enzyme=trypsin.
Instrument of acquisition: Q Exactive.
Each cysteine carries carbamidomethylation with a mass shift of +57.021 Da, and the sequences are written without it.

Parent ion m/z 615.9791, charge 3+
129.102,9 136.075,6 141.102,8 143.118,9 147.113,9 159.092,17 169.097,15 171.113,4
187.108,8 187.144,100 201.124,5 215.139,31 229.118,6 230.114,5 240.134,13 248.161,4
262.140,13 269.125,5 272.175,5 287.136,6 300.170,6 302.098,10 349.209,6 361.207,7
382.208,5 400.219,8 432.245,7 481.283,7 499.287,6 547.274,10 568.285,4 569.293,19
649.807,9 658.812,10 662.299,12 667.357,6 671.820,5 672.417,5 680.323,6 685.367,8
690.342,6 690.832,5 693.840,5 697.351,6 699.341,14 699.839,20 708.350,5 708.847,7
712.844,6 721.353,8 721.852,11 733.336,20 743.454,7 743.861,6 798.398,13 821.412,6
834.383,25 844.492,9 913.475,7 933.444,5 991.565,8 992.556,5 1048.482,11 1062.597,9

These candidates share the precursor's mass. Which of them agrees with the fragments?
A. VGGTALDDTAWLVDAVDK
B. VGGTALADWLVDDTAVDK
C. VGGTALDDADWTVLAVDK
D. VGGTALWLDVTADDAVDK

D - VGGTALWLDVTADDAVDK.

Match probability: 99%
Peak labels:
147.113,y1
262.140,y2
361.207,y3
432.245,y4
547.274,y5
662.299,y6
733.336,y7
834.383,y8
933.444,y9
1048.482,y10
499.287,b6
685.367,b7
913.475,b9
667.357,b7-H2O
129.102,a2
230.114,GTA internal
287.136,GGTA internal
302.098,ADD internal
159.092,W immonium